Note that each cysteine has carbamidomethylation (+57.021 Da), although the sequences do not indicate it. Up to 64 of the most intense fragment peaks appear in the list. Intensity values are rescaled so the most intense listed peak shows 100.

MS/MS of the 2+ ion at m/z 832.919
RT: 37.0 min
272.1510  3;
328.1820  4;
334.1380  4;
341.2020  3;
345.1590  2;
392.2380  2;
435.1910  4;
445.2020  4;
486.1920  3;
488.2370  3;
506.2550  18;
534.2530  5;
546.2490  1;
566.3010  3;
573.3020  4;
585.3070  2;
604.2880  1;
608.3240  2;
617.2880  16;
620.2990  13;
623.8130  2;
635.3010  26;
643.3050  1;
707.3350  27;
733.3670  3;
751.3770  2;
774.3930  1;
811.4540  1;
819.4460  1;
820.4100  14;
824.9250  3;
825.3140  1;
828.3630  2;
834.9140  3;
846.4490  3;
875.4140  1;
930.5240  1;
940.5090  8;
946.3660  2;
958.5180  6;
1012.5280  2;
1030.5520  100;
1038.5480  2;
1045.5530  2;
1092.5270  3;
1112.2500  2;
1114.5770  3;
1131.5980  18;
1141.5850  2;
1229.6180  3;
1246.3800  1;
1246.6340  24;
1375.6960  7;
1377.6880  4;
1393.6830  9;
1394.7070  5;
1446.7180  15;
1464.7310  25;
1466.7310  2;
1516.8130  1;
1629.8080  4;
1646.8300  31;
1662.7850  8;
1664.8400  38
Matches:
  SLAFDTPILSNPDFK [very strong]
Modified residues: none | Matched intensity: 75% | Bonds covered: 9 of 14 | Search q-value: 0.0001 | Taxon: Periconia digitata | Measured neutral mass: 1663.823 Da | Termini: one end was not made by the enzyme
Ion assignments: 1030.5520 [y9], 1664.8400 [prec], 707.3350 [y6], 635.3010 [b6], 1464.7310 [y13], 1246.6340 [y11], 1131.5980 [y10], 506.2550 [y4], 617.2880 [b6-H2O], 1446.7180 [y13-H2O], 820.4100 [y7], 620.2990 [y5], 1393.6830 [y12], 940.5090 [b9-H2O], 1375.6960 [y12-H2O], 958.5180 [b9], 534.2530 [b5], 334.1380 [internal-AFD], 1114.5770 [y10-NH3], 566.3010 [y10^2], 623.8130 [y11^2], 1012.5280 [y9-H2O], 1045.5530 [b10], 1141.5850 [b11-H2O], 930.5240 [a9]

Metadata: Taxonomy: Periconia digitata. The sample: strain: Y3 (CNCM I-4278); material: mycelium. The digest was prepared with trypsin. Run on timsTOF Pro.